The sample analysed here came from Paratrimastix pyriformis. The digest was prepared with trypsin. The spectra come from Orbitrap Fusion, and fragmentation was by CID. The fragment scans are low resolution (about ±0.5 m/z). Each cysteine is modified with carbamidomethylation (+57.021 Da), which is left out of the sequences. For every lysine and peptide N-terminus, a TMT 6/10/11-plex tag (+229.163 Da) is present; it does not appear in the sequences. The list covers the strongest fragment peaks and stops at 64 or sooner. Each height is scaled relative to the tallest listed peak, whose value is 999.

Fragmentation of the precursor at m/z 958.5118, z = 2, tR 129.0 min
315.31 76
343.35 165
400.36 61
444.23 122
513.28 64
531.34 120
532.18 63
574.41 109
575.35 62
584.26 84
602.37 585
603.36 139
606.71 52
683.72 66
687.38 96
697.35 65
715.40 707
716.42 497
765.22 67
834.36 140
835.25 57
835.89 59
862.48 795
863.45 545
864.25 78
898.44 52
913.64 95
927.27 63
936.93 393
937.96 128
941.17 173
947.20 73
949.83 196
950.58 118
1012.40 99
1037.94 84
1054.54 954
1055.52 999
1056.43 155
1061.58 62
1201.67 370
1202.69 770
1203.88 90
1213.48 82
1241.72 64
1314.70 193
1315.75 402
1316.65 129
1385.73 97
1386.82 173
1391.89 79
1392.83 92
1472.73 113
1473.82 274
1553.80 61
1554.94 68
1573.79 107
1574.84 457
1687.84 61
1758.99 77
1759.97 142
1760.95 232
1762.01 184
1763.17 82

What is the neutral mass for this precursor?
1915.009 Da = 2 × (m/z − 1.00728).

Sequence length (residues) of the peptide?
Residues: 15.

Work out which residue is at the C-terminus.
The residue is arginine (R).

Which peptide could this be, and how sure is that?
#1 LTSALFPTCGLYSTR: 0.99

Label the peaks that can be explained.
* 315.31 = a1
* 343.35 = b1
* 444.23 = b2
* 513.28 = b3-H2O
* 531.34 = b3
* 574.41 = a4
* 584.26 = b4-H2O
* 602.37 = b4
* 603.36 = b4 isotope
* 687.38 = a5
* 697.35 = b5-H2O
* 715.40 = b5
* 862.48 = b6
* 863.45 = b6 isotope
* 949.83 = parent-H2O^2+
* 1054.54 = y9
* 1201.67 = y10
* 1202.69 = b9-H2O
* 1203.88 = b9-H2O isotope
* 1314.70 = y11
* 1385.73 = y12
* 1472.73 = y13
* 1553.80 = b12
* 1554.94 = b12 isotope
* 1573.79 = y14

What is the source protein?
Uncharacterized protein (PAPYR_5497, A0ABQ8ULB7), residues 102 to 116.